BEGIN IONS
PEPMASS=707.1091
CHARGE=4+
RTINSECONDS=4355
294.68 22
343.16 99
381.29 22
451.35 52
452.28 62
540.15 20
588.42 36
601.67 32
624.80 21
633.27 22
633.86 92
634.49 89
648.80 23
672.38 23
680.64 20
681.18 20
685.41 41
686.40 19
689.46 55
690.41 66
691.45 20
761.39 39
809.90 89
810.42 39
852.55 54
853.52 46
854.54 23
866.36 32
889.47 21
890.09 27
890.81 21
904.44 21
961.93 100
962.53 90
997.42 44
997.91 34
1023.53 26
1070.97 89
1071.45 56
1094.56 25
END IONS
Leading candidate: (tmtpro)-GQAEAFDAIGQHYDDAFPHK(tmtpro)
Estimated confidence: secure
Mods: a TMTpro tag on the N-terminus and a TMTpro tag on K20
Chemical formula: C115[13C]14H187N29[15N]4O38
Calculated mass: 2824.4066 Da
Error: +0.2 ppm
Protein match: Putative methyltransferase (KY5_5166c, A0A291QFD0)
Protein positions: 7-26
Protein's organism: Streptomyces formicae
Observed mass: 2824.407 Da
Residues whose order the peaks leave open: G1-E4, F6-D7, Q11-H12, Y13-D14
Marked peaks:
y2 2+ 294.68
b5 2+ 381.29
y1 451.35
y5 2+ 452.28
y2 588.42
y13 3+ 601.67
b10 2+ 633.27
y8 2+ 648.80
b4-H2O 672.38
y3 685.41
y3 isotope 686.40
b4 690.41
b4 isotope 691.45
b5 761.39
y11 2+ 809.90
y12 2+ 866.36
b14 2+ 904.44
b15 2+ 961.93
b16 2+ 997.42
b7 1023.53
b17 2+ 1070.97
b8 1094.56

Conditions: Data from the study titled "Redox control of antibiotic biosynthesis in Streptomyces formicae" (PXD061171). Organism of origin: Streptomyces formicae. Recorded for this sample: material: whole-cell biomass; medium: SFM agar; time: 5 days growth. Cleavage enzyme: trypsin. The spectra come from Orbitrap Eclipse, and fragmentation was by CID. Fragment m/z values are accurate only to about 0.5.